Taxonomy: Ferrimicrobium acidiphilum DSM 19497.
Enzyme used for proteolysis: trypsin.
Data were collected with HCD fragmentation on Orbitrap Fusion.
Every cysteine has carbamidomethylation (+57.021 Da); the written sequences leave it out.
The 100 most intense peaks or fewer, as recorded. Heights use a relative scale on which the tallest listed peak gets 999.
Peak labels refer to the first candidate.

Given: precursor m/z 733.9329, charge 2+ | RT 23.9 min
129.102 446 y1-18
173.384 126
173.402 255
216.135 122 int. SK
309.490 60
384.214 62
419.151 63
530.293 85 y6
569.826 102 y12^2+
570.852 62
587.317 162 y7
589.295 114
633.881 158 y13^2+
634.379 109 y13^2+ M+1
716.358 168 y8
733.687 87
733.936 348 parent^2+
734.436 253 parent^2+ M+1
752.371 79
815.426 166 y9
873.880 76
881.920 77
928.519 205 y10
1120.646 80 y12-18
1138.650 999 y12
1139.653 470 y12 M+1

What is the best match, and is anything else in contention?
LSKPILVEGPAGTGK
Confidence: 99%
Next best: -

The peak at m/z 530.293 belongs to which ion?
mz=530.293; ion=y6; description=the last 6 residues (PAGTGK), charge 1+

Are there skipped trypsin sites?
None were missed.